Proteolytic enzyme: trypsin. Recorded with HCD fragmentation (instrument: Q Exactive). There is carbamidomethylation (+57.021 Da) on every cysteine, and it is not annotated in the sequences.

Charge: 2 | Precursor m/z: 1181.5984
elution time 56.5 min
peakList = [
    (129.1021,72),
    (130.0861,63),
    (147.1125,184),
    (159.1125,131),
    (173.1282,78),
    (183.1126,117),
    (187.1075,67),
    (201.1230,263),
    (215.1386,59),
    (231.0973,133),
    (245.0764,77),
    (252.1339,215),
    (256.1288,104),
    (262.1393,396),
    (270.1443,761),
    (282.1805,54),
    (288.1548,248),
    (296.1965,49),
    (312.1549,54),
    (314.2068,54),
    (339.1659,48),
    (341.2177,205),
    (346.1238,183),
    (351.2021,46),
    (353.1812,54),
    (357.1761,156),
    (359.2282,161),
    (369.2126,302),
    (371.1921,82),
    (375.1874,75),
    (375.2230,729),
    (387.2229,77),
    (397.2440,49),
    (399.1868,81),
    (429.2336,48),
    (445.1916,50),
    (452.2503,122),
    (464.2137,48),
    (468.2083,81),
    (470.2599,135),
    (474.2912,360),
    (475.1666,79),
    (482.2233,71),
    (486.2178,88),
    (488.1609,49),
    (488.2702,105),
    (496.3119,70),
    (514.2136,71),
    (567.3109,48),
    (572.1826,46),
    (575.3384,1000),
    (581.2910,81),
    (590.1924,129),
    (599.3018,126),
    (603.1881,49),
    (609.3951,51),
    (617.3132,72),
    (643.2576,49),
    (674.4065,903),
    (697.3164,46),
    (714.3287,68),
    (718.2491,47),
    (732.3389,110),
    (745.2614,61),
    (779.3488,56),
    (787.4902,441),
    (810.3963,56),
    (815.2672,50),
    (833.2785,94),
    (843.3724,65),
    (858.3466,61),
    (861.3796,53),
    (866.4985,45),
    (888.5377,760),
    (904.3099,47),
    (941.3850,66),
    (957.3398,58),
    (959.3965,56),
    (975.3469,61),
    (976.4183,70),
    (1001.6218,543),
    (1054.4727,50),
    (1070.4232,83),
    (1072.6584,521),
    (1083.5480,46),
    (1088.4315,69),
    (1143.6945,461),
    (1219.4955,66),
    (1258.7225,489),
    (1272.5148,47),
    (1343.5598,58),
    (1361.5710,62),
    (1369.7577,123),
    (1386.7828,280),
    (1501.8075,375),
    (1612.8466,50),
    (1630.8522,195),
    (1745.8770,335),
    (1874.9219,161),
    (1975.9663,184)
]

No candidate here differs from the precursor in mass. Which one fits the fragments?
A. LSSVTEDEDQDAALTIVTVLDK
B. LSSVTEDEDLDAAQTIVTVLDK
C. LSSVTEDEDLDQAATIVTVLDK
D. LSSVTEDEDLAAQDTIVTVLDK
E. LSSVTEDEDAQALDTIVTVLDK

(A)
For the b and y ions, the match counts are 27 for A, 22 for B, 22 for C, 22 for D and 22 for E.

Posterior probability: 0.99
Fragment assignments:
y1-H2O	129.1021
y1-NH3	130.0861
y1	147.1125
internal SV-CO	159.1125
a2	173.1282
b2-H2O	183.1126
internal SV	187.1075
b2	201.1230
internal LT	215.1386
internal TE	231.0973
internal ED	245.0764
y2	262.1393
b3-H2O	270.1443
b3	288.1548
internal TIV-H2O	296.1965
internal TIV	314.2068
internal TED	346.1238
a4	359.2282
b4-H2O	369.2126
internal DAAL	371.1921
internal SSVT	375.1874
y3	375.2230
b4	387.2229
internal TVLD	429.2336
internal VTED	445.1916
b5-H2O	470.2599
y4	474.2912
internal TEDE	475.1666
internal DEDQ	488.1609
b5	488.2702
y5	575.3384
b6-H2O	599.3018
b6	617.3132
y6	674.4065
b7-H2O	714.3287
b7	732.3389
y7	787.4902
b8-H2O	843.3724
b8	861.3796
y8	888.5377
y9	1001.6218
y10	1072.6584
y11	1143.6945
b11	1219.4955
y12	1258.7225
b12-H2O	1272.5148
b13-H2O	1343.5598
b13	1361.5710
y13-NH3	1369.7577
y13	1386.7828
y14	1501.8075
y15-H2O	1612.8466
y15	1630.8522
y16	1745.8770
y17	1874.9219
y18	1975.9663